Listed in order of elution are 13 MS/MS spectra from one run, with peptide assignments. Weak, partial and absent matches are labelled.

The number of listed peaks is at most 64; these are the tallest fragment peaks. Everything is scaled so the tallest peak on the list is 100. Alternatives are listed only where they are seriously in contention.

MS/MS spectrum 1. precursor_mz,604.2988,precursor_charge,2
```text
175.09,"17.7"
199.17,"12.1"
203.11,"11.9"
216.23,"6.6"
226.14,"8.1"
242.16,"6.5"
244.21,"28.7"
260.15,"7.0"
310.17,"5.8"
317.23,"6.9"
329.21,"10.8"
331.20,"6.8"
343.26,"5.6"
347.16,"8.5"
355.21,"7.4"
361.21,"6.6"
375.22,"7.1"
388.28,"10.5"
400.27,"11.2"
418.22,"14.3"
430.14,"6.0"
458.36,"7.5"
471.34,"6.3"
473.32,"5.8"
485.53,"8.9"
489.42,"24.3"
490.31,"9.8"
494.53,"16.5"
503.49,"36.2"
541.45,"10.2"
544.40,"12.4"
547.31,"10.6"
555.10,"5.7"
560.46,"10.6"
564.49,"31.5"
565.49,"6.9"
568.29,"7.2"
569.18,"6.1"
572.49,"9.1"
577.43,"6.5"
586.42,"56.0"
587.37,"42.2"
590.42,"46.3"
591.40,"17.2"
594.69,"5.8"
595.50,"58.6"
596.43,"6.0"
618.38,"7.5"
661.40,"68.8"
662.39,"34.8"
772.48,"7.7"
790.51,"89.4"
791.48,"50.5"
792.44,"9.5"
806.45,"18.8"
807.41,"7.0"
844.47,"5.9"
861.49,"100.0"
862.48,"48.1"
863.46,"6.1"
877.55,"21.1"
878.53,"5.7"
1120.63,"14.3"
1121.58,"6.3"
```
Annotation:
y8: 790.51
b7: 661.40
prec-H2O²⁺: 595.50
y8 iso1: 791.48
b7 iso1: 662.39
y9: 877.55
y1: 175.09
y4 or b4: 418.22
b4-H2O or y4-H2O: 400.27
y5: 547.31
b5-NH3: 458.36
b3: 331.20
y3: 361.21
y9 iso1: 878.53
y3-H2O: 343.26
ID: KTTSGVSEGGER
ID confidence: very high, 99%
Precursor mass error: -0.8 ppm
Bond coverage: 5 of 11
Order not shown by the fragments: K1-T3, G5-S7, E8-G9, G10-E11

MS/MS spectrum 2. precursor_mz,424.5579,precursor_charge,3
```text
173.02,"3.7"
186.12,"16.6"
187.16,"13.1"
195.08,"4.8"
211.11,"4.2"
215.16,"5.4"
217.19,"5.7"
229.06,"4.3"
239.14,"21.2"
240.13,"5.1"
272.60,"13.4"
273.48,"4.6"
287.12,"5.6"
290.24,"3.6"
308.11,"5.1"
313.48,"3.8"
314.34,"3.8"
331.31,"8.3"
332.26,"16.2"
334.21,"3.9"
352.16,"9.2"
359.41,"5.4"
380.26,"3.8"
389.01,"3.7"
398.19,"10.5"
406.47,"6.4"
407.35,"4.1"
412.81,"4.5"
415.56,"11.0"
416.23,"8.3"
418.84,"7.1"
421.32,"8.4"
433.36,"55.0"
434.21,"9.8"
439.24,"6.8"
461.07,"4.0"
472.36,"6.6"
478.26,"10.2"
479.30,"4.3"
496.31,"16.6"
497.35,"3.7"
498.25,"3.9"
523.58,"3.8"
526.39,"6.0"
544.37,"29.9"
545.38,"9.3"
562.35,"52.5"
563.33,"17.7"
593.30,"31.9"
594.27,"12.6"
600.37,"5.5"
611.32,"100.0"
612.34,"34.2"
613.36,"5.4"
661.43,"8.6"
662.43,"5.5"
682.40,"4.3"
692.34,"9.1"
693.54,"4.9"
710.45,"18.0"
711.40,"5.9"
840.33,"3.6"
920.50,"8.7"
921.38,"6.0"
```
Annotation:
b6: 611.32
y4: 433.36
y5: 562.35
b6 iso1: 612.34
b6-H2O: 593.30
y5-H2O: 544.37
b2: 239.14
b7: 710.45
b5: 496.31
y3: 332.26
b6-H2O iso1: 594.27
b5-H2O: 478.26
y4 iso1: 434.21
y5-H2O iso1: 545.38
b3: 352.16
b7-H2O: 692.34
y9: 920.50
y6: 661.43
b4-H2O: 421.32
y6²⁺: 331.31
y4-NH3: 416.23
b4: 439.24
y9 iso1: 921.38
b7 iso1: 711.40
y4²⁺: 217.19
b5-H2O iso1: 479.30
a2: 211.11
b3-H2O: 334.21
b5 iso1: 497.35
ID: HTISGDVETGKK
ID confidence: very high, 99%
Precursor mass error: +0.1 ppm
Bond coverage: 8 of 11
Order not shown by the fragments: H1-T2, G10-K12

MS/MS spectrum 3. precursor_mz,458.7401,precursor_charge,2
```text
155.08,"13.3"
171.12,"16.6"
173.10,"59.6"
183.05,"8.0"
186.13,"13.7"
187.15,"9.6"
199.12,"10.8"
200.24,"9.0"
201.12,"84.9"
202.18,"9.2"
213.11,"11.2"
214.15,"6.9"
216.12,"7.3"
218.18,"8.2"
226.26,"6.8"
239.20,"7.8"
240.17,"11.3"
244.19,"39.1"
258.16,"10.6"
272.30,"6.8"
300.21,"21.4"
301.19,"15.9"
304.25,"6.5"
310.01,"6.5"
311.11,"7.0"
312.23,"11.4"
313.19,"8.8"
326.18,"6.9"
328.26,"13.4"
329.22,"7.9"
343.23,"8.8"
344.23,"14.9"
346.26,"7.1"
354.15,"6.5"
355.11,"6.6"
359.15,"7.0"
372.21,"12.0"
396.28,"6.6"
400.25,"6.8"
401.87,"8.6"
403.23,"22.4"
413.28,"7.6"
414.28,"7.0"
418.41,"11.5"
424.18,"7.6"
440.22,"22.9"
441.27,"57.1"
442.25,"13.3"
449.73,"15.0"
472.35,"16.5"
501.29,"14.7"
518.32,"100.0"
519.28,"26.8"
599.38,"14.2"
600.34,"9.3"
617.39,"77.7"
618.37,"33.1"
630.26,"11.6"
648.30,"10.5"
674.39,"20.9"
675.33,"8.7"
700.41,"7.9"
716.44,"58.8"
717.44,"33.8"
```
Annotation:
y5: 518.32
b2: 201.12
y6: 617.39
a2: 173.10
y7: 716.44
y7 iso1: 717.44
y6 iso1: 618.37
y5 iso1: 519.28
y4: 403.23
b3: 300.21
prec-H2O²⁺: 449.73
y5-NH3: 501.29
y3-H2O: 328.26
y2: 218.18
b2-H2O: 183.05
y3: 346.26
a3: 272.30
ID: AEVVN[+0.9840]GQAK
ID confidence: very high, 99%
Precursor mass error: -0.6 ppm
Bond coverage: 6 of 8
Order not shown by the fragments: A1-E2, A8-K9

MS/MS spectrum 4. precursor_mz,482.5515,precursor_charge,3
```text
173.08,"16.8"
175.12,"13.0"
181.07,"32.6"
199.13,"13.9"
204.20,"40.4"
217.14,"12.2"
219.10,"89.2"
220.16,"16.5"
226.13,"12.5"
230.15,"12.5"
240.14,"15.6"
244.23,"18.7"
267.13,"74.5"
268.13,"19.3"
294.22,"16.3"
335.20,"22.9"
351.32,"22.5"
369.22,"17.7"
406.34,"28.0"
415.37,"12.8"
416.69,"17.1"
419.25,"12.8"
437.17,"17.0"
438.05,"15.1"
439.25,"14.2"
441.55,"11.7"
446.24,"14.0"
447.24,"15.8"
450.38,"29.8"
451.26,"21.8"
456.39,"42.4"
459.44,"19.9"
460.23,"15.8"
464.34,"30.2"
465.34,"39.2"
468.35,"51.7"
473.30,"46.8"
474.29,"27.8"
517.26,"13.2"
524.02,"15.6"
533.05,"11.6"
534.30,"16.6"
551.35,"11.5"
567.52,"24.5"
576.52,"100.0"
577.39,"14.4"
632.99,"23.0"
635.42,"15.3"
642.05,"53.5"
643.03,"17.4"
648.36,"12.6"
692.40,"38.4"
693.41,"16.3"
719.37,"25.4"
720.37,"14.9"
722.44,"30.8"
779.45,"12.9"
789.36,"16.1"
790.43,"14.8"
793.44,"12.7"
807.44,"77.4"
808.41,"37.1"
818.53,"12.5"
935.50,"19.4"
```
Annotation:
y11²⁺: 576.52
y8: 807.44
a2: 267.13
y12²⁺: 642.05
y9²⁺: 468.35
y2: 204.20
y7: 692.40
y8 iso1: 808.41
y4 or b7²⁺: 406.34
y3: 335.20
y9: 935.50
y5: 534.30
y7 iso1: 693.41
y6: 635.42
y5-NH3: 517.26
y10²⁺: 533.05
ID: YMSEKN[+0.9840]GTQAMGK
ID confidence: very high, 98%
Precursor mass error: +0.0 ppm
Bond coverage: 10 of 12
Order not shown by the fragments: Q9-A10, G12-K13

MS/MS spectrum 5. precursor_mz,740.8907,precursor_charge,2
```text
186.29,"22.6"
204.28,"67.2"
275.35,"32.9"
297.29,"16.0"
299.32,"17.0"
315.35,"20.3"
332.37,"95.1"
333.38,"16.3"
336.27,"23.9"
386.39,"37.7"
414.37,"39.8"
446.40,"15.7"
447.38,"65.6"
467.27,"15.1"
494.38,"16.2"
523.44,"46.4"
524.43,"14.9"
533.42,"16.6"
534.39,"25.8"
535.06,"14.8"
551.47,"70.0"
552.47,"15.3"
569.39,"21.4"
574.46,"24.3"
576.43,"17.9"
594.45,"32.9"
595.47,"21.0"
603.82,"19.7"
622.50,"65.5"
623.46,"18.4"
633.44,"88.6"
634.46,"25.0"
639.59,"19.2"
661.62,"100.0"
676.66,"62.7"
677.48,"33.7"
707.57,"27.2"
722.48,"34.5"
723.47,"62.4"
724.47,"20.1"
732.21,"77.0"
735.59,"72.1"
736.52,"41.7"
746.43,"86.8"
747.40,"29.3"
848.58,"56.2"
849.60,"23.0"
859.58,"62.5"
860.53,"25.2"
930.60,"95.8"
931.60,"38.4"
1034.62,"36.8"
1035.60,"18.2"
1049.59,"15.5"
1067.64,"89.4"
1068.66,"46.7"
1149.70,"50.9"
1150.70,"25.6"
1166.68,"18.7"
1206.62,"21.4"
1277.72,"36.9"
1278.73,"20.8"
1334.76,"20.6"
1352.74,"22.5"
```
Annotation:
y10: 930.60
y4: 332.37
y11: 1067.64
y7: 633.44
y8: 746.43
prec-H2O²⁺: 732.21
b7: 735.59
b5: 551.47
y2: 204.28
y5: 447.38
b6: 622.50
y9: 859.58
b8: 848.58
b11: 1149.70
y11 iso1: 1068.66
a5: 523.44
b7 iso1: 736.52
b4: 414.37
y10 iso1: 931.60
a4: 386.39
b13: 1277.72
b10: 1034.62
y3: 275.35
a6: 594.45
y8 iso1: 747.40
a7: 707.57
b5-NH3: 534.39
b11 iso1: 1150.70
y9 iso1: 860.53
y7 iso1: 634.46
b8 iso1: 849.60
b2: 186.29
y14: 1352.74
b12: 1206.62
b14: 1334.76
b3: 315.35
b13²⁺ or y13-H2O²⁺: 639.59
y12: 1166.68
b6 iso1: 623.46
b10 iso1: 1035.60
y6: 576.43
b5-H2O: 533.42
b3-H2O: 297.29
y11-H2O: 1049.59
b5 iso1: 552.47
ID: KGEVHAILGEN[+0.9840]GAGK
ID confidence: high, 95%
Precursor mass error: -0.9 ppm
Bond coverage: 14 of 14
Order not shown by the fragments: none

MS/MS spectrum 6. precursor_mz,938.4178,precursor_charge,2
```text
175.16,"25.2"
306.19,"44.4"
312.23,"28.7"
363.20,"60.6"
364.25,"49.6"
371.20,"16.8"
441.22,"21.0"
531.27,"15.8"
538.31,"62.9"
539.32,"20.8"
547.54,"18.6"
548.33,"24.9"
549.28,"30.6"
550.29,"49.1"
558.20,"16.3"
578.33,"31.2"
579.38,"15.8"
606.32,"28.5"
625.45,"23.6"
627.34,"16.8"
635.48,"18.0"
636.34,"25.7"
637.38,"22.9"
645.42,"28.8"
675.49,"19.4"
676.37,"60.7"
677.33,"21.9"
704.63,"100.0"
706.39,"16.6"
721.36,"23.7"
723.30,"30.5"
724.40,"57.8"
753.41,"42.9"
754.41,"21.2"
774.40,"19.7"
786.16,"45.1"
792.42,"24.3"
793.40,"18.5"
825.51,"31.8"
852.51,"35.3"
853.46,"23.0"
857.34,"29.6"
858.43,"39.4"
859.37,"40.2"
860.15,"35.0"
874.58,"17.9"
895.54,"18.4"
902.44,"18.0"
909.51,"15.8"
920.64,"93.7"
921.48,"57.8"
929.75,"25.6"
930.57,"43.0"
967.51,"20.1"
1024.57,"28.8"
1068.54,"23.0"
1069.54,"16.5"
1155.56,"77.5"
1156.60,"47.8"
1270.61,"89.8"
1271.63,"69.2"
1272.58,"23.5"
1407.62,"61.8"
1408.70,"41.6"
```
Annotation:
y12²⁺: 704.63
y11: 1270.61
y10: 1155.56
y11 iso1: 1271.63
y4: 538.31
y12: 1407.62
y10 iso1: 1156.60
y13²⁺: 786.16
b3: 306.19
y6: 753.41
y12 iso1: 1408.70
y14²⁺: 859.37
y7: 852.51
y10²⁺ or a5: 578.33
b9: 1024.57
y2: 312.23
b5: 606.32
prec-H2O²⁺: 929.75
y1: 175.16
b6: 721.36
y9: 1068.54
y7 iso1: 853.46
y6 iso1: 754.41
y3: 441.22
y4 iso1: 539.32
y8: 967.51
y9 iso1: 1069.54
b8: 909.51
ID: SAFYHDSTDVTNPEHR
ID confidence: very high, 99%
Precursor mass error: +1.4 ppm
Bond coverage: 13 of 15
Order not shown by the fragments: S1-A2, T11-N12

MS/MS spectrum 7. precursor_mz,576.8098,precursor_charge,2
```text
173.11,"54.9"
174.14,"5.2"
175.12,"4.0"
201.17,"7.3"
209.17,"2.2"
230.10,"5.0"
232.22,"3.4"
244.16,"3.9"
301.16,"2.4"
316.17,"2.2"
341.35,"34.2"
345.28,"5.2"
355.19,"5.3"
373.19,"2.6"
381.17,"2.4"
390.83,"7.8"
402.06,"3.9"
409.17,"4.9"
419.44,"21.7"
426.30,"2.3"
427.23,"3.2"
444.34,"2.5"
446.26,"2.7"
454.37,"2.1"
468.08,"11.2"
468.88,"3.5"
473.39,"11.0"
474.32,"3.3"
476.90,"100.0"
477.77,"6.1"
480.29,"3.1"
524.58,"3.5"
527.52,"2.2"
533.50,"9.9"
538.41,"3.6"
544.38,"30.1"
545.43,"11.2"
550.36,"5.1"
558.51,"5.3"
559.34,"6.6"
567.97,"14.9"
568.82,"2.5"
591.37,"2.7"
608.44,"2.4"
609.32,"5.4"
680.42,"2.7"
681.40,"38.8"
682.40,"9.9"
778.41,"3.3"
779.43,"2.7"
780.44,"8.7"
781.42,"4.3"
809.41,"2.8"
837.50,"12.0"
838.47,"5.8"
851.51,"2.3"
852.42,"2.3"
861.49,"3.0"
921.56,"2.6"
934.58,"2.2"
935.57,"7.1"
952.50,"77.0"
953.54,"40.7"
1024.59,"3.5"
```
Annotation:
y9²⁺: 476.90
y9: 952.50
a2: 173.11
y9 iso1: 953.54
y6: 681.40
y6²⁺: 341.35
y5: 544.38
y8²⁺: 419.44
prec-H2O²⁺: 567.97
y8: 837.50
y5 iso1: 545.43
y4: 473.39
y6 iso1: 682.40
y10²⁺: 533.50
y7: 780.44
b2: 201.17
y9-NH3: 935.57
y8 iso1: 838.47
b6: 609.32
b4-H2O: 355.19
y7 iso1: 781.42
y1: 175.12
y2: 232.22
y4 iso1: 474.32
b7: 680.42
b6-H2O: 591.37
b9: 921.56
b4: 373.19
b3: 316.17
ID: SIN[+0.9840]GVHAQLGR
ID confidence: very high, 99%
Precursor mass error: +0.3 ppm
Bond coverage: 9 of 10
Order not shown by the fragments: Q8-L9

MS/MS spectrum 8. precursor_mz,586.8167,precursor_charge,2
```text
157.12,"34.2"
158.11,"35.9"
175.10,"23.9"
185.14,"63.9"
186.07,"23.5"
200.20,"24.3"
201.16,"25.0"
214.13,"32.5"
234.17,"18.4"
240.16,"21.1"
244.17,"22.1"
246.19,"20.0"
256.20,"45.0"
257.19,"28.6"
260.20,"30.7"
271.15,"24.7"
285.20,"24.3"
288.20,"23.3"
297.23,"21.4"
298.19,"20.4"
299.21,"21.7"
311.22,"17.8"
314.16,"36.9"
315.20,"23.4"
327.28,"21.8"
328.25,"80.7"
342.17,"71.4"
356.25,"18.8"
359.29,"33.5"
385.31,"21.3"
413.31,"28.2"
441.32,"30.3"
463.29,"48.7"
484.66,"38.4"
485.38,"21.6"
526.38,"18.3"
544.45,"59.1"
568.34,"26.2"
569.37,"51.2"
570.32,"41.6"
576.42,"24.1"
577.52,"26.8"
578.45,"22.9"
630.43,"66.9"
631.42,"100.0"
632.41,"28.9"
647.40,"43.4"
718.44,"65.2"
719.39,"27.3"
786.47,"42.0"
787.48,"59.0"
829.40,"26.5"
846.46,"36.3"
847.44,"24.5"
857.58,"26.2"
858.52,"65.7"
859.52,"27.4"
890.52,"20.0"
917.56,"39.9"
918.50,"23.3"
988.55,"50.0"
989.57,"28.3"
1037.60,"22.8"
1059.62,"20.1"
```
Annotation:
y7: 718.44
b2: 185.14
y10: 988.55
y4: 463.29
b3: 256.20
y6: 647.40
y9: 917.56
y8: 846.46
a2: 157.12
y10 iso1: 989.57
y7 iso1: 719.39
y8-NH3: 829.40
y8 iso1: 847.44
y5: 576.42
y9 iso1: 918.50
y2-H2O: 244.17
b4: 327.28
a4: 299.21
y11: 1059.62
b6: 526.38
ID: LAAAQAALSNN[+0.9840]K
ID confidence: moderate, 70%
Alternative assignments: LAAAQAALSN[+0.9840]NK, very low, 25%

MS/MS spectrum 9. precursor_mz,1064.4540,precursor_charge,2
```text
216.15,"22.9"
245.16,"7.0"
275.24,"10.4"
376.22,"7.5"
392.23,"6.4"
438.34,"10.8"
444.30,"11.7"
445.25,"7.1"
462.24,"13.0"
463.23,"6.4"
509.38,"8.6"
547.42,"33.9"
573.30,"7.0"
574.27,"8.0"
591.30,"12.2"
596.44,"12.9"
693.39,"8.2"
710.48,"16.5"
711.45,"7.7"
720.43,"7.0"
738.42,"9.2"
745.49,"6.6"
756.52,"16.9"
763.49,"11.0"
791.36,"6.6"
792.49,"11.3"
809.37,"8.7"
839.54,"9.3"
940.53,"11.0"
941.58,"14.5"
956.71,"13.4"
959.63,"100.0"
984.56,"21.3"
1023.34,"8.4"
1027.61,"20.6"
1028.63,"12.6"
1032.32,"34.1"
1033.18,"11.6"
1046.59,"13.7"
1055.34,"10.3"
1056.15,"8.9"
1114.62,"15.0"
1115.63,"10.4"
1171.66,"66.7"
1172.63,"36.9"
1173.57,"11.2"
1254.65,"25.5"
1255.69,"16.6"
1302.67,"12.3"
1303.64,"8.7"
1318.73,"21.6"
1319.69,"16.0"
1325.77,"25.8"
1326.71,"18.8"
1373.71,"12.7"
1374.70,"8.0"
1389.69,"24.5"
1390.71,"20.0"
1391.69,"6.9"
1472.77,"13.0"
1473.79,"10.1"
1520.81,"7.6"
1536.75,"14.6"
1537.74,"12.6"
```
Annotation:
y11: 1171.66
y11 iso1: 1172.63
y13: 1389.69
b2: 216.15
y12: 1318.73
y9: 1027.61
y13 iso1: 1390.71
y6: 710.48
y12 iso1: 1319.69
y10: 1114.62
y14: 1536.75
y17²⁺: 956.71
b4: 462.24
y5: 596.44
y14 iso1: 1537.74
y9 iso1: 1028.63
b5: 591.30
b4-H2O: 444.30
b7-NH3: 792.49
y8: 940.53
y3: 438.34
y10 iso1: 1115.63
y2: 275.24
prec-H2O²⁺: 1055.34
y7: 839.54
b6: 738.42
b7: 809.37
y4: 509.38
y6-NH3: 693.39
b5-NH3: 574.27
y6 iso1: 711.45
b6-H2O: 720.43
b5-H2O: 573.30
b7-H2O: 791.36
ID: TNMDEFAM[+15.9949]GSSTENSAYKK via the M+1 peak
ID confidence: very high, 99%
Bond coverage: 15 of 18
Order not shown by the fragments: T1-N2, M3-D4

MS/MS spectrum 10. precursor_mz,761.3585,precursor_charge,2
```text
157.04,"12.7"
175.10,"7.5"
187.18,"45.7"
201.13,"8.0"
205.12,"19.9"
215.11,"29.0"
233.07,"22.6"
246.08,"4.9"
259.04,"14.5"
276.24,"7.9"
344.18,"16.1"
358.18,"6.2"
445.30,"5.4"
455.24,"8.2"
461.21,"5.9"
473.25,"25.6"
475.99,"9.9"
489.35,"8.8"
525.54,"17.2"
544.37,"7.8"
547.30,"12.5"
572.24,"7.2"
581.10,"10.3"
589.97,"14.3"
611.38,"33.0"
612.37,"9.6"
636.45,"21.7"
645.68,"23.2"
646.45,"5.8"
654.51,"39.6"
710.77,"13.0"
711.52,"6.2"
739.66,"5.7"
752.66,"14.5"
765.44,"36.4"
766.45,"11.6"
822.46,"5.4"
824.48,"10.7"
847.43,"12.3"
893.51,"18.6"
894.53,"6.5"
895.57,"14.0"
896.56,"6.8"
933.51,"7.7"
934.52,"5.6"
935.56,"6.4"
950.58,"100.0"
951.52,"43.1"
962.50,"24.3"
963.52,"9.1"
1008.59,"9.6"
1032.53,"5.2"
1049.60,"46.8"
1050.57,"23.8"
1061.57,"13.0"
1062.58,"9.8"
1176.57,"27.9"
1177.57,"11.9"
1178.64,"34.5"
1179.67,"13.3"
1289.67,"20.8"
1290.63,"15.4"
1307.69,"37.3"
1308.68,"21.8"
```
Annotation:
b2-H2O: 215.11
y11: 1176.57
y9: 962.50
y12²⁺: 645.68
b2: 233.07
y12-H2O²⁺: 636.45
y12: 1289.67
a2: 205.12
y3-NH3: 344.18
y12 iso1: 1290.63
prec-H2O²⁺: 752.66
y13²⁺: 710.77
y10: 1061.57
y5: 547.30
y8: 847.43
y11 iso1: 1177.57
y10 iso1: 1062.58
y9 iso1: 963.52
b4: 461.21
b10: 1032.53
y2: 246.08
ID: TMIDVDSNVGEDVK
ID confidence: very high, 99%
Precursor mass error: -0.3 ppm
Bond coverage: 9 of 13
Order not shown by the fragments: S7-V9, E11-D12, V13-K14

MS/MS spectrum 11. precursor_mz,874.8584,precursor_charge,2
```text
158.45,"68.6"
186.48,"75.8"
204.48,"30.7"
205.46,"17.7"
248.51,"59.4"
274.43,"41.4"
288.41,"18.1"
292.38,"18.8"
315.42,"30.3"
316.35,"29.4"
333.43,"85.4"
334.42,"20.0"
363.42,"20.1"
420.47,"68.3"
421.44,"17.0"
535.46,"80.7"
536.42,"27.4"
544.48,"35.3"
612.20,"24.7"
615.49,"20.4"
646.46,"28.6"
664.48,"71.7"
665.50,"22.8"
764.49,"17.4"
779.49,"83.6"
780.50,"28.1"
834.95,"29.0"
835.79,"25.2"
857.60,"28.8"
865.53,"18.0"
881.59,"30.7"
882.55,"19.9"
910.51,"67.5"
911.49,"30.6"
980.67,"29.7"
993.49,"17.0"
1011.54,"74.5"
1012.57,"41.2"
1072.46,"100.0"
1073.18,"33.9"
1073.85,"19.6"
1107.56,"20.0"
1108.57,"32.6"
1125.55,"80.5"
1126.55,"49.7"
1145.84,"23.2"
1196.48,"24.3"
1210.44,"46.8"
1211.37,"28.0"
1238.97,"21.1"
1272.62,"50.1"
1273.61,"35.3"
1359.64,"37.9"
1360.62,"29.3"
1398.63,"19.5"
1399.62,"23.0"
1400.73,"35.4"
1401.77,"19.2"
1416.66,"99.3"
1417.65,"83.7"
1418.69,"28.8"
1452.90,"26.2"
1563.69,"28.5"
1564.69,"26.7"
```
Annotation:
y13: 1416.66
b3: 333.43
y13 iso1: 1417.65
y7: 779.49
y5: 535.46
y10: 1125.55
b2: 186.48
y9: 1011.54
y6: 664.48
a2: 158.45
y4: 420.47
y8: 910.51
y2: 248.51
y11: 1272.62
y10 iso1: 1126.55
y9 iso1: 1012.57
y12: 1359.64
y11 iso1: 1273.61
y8 iso1: 911.49
b3-H2O: 315.42
y12 iso1: 1360.62
y6-H2O: 646.46
y14: 1563.69
y7 iso1: 780.50
y5 iso1: 536.42
y14 iso1: 1564.69
y13-NH3: 1399.62
y6 iso1: 665.50
y3: 363.42
y10-H2O: 1107.56
y13-H2O: 1398.63
y9-H2O: 993.49
y4 iso1: 421.44
ID: NAFGSFNTMDEN[+0.9840]GDTK
ID confidence: high, 95%
Precursor mass error: +1.5 ppm
Bond coverage: 13 of 15
Order not shown by the fragments: N1-A2, T15-K16

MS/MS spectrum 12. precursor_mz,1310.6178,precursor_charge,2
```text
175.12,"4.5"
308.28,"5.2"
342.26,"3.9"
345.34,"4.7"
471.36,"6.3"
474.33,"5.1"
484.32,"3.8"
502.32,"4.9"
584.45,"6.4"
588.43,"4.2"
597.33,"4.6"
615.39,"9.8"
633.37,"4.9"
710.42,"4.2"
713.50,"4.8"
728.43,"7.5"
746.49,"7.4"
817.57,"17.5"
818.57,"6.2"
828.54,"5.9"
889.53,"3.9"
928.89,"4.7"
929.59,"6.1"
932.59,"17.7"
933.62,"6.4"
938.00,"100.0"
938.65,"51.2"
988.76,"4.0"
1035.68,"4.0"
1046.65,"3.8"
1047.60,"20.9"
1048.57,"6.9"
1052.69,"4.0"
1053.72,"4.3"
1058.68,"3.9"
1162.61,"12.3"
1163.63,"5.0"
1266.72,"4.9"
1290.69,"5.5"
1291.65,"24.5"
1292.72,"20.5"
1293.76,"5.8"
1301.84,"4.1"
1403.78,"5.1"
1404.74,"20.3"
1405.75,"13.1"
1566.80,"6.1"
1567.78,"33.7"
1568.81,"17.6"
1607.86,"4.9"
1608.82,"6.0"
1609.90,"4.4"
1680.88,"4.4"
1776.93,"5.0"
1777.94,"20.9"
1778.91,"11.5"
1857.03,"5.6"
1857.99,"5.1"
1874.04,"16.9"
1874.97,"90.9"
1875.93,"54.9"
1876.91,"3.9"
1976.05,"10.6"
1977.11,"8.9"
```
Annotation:
y16²⁺: 938.00
y16: 1874.97
y16 iso1: 1875.93
y13: 1567.78
y11: 1291.65
y15: 1777.94
y9: 1047.60
y11 iso1: 1292.72
y12: 1404.74
y8: 932.59
y13 iso1: 1568.81
y7: 817.57
y12 iso1: 1405.75
y10: 1162.61
y15 iso1: 1778.91
y17: 1976.05
y17 iso1: 1977.11
b7-H2O: 728.43
b7: 746.49
y9 iso1: 1048.57
y8 iso1: 933.62
y7 iso1: 818.57
y16-H2O: 1857.03
y4: 474.33
y10 iso1: 1163.63
y3: 345.34
y1: 175.12
y14: 1680.88
b10: 1053.72
y5: 588.43
b10-H2O: 1035.68
y17²⁺: 988.76
b3: 342.26
y15²⁺: 889.53
ID: ILDSSETPPIYIEDN[+0.9840]DQTNEAVR
ID confidence: high, 90%
Precursor mass error: +0.9 ppm
Bond coverage: 16 of 22
Order not shown by the fragments: I1-D3, S4-E6, Q17-T18, A21-V22

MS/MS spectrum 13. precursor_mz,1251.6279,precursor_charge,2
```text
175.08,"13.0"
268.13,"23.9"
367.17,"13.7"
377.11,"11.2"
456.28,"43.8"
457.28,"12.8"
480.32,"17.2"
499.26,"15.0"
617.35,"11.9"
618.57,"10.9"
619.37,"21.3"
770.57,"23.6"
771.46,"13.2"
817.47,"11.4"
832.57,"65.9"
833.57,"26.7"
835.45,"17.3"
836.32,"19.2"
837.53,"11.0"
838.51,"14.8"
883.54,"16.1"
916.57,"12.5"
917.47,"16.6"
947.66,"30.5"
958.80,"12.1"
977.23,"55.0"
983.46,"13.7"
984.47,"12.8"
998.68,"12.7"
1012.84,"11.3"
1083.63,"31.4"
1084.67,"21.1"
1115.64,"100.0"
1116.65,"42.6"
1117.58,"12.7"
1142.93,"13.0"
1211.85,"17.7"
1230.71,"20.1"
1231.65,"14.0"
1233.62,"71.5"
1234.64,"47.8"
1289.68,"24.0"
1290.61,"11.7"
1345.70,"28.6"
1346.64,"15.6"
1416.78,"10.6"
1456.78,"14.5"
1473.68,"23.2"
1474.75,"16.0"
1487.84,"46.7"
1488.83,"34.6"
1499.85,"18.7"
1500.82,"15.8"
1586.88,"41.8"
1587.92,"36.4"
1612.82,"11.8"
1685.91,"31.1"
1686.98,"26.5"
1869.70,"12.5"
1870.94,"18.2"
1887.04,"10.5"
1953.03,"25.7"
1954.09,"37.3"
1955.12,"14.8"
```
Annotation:
y10: 1115.64
y7: 832.57
y18²⁺: 977.23
y4: 456.28
y10 iso1: 1116.65
y14: 1586.88
y18 iso1: 1954.09
y14 iso1: 1587.92
y15: 1685.91
y8: 947.66
y12: 1345.70
y7 iso1: 833.57
y15 iso1: 1686.98
y18: 1953.03
y13: 1473.68
y5: 619.37
y11: 1230.71
y13 iso1: 1474.75
y12 iso1: 1346.64
a14 or y13-NH3: 1456.78
y11 iso1: 1231.65
y1: 175.08
y4 iso1: 457.28
b9: 916.57
b8: 817.47
y19²⁺: 1012.84
ID: LYSDAPGIVLQDDPAN[+0.9840]NVYPLAR
ID confidence: moderate, 75%
Alternative assignments: LYSDAPGIVLQDDPANN[+0.9840]VYPLAR, very low, 25%

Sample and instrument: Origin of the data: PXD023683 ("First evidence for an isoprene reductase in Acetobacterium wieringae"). Recorded for this sample: organism: enrichment culture (Acetobacterium wieringae and Comamonas sp.); material: cells; medium: H2/bicarbonate minimal medium; treatment: no isoprene; time: 10 days. Digestion of the proteins employed trypsin. The peptide ions were fragmented by HCD; the mass spectrometer was Orbitrap Fusion Lumos. Fragment tolerance: 0.5 m/z.